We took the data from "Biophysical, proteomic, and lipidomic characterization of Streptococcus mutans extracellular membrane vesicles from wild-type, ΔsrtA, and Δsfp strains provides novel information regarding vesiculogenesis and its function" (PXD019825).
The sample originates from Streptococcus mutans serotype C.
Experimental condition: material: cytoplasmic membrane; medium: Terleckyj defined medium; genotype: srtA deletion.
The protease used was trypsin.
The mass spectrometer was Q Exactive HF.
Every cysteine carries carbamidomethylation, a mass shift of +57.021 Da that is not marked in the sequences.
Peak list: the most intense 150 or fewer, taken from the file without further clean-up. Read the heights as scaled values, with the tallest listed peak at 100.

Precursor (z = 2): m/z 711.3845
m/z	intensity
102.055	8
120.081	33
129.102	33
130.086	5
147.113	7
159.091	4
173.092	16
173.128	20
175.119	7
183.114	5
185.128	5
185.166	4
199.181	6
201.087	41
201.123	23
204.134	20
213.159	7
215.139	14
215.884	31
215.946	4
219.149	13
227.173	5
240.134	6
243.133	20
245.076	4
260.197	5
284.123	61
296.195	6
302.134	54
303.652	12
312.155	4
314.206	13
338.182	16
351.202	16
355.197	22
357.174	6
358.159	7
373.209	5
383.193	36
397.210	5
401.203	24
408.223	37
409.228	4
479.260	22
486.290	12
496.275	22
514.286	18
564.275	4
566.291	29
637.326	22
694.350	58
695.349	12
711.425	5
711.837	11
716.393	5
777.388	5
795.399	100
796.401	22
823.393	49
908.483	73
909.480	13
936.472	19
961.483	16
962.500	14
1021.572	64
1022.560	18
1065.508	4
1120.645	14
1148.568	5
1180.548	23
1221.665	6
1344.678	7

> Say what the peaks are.
y1 +K: 147.11
y2 +G: 204.13
y3 +F: 351.20
y4 +G: 408.22
y5 +A: 479.26
y6 +S: 566.29
y7 +A: 637.33
y8 +G: 694.35
y9 +T: 795.40
y10 +I: 908.48
y11 +L: 1021.57
y12 +V: 1120.65
b2 +AE: 201.09
b3 +T: 302.13
b4 +V: 401.20
b5 +L: 514.29
y1-18: 129.10
y1-17: 130.09
y9-18: 777.39
b3-18: 284.12
b4-18: 383.19
b5-18: 496.28
a2: 173.09
a4: 373.21
a5: 486.29
int. TV-28: 173.13
int. TV-18: 183.11
int. VL-28: 185.17
int. LI-28: 199.18
int. TV: 201.12
int. VL: 213.16
int. IT: 215.14
int. LI: 227.17
int. TVL-18: 296.20
int. TVL: 314.21
immonium E: 102.06
immonium F: 120.08
y4 M+1: 409.23
y8 M+1: 695.35
y9 M+1: 796.40
y10 M+1: 909.48

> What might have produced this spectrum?
AETVLITGASAGFGK
Est. probability: 99%

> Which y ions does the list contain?
y1, y2, y3, y4, y5, y6, y7, y8, y9, y10, y11 and y12.

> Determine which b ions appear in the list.
b2, b3, b4 and b5.